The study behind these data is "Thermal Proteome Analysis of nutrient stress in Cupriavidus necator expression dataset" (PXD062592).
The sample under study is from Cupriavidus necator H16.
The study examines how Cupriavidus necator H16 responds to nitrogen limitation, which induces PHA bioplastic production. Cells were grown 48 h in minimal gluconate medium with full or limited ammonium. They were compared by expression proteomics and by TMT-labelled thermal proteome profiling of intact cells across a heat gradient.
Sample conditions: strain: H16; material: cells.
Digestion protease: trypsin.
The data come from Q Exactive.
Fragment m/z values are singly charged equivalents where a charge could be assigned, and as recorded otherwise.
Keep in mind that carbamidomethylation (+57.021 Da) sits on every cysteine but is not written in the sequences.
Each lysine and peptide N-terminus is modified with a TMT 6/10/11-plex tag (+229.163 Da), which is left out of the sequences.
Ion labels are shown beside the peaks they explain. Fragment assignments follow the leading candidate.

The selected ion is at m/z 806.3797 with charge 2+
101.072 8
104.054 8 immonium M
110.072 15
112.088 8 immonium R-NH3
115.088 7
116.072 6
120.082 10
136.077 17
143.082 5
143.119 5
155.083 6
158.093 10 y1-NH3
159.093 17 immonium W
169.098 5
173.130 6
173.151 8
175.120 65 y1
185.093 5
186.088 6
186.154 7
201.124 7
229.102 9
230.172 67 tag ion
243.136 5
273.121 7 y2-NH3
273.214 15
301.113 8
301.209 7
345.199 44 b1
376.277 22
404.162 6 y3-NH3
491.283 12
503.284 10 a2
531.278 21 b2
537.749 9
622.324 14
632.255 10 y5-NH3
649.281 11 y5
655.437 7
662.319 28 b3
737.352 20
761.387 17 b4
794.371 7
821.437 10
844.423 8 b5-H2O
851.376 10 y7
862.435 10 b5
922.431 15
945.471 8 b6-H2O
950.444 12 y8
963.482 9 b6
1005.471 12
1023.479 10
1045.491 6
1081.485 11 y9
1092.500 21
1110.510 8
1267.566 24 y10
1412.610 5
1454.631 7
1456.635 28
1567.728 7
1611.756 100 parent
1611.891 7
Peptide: DWMVTTPMMDR
Reliability: 99%
Lower-ranked matches: -
Mods: only the fixed ones; Chemical formula: C66[13C]4H111N16[15N]O20S3; Monoisotopic mass: 1610.7458 Da; Precursor error: -0.6 ppm; Intensity explained: 57%; Order not shown by the fragments: P7-D10